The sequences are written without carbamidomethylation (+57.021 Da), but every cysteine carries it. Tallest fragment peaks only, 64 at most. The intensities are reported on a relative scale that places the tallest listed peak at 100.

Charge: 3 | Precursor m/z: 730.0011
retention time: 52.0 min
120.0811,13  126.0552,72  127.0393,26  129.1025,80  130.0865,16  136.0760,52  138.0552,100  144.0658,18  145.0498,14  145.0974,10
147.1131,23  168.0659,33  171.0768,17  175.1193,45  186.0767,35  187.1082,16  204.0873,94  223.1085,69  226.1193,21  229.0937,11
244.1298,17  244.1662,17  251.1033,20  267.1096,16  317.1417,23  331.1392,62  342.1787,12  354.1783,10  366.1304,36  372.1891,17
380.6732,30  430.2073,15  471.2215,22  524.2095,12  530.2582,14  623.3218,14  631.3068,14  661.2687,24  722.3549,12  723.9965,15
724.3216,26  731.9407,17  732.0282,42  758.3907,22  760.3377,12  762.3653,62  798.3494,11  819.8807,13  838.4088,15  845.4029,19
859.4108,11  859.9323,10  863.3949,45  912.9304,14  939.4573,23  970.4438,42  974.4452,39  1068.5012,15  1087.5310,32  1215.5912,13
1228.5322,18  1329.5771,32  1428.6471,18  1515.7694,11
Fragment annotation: 136.0760: Y immonium | 175.1193: y1 | 267.1096: b2 | 331.1392: b6++ | 380.6732: b7++ | 430.2073: b8++ | 524.2095: b5 | 623.3218: y5 | 661.2687: b6 | 723.9965: p-H2O+++ | 724.3216: p-NH3+++ | 760.3377: b7 | 838.4088: y7 | 859.4108: b8 | 939.4573: y8 | 1068.5012: y9 | 1228.5322: y10 | 1329.5771: y11 | 1428.6471: y12
Proposed peptide: HEAEGHVVTCETNTGEVYR
ID confidence: very strong
Mods: only the fixed ones
Chemical formula: C90H138N28O34S
Theoretical neutral mass: 2186.9651 Da
Share of listed intensity explained: 26%
Backbone bonds with an ion: 11 of 18
Protein: Small nuclear ribonucleoprotein Sm D3 (101744663, A0A8R2AMT6)
Observed mass: 2186.981 Da

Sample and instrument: Species of origin: Bombyx mori. The study characterises the N-glycome and N-glycoproteome of the silkworm Bombyx mori larvae and pupae, including virus-susceptible and virus-resistant strains, and finds glucuronylated and phosphorylcholine-modified glycans. The deposited run is a HILIC-enriched tryptic glycopeptide sample used to identify which proteins carry these glycans. Sample details: extract: HILIC glycopeptide enrichment, trypsin in-solution digest. The protease here was trypsin. The fragmentation method was HCD, and the measurements were made on Q Exactive HF.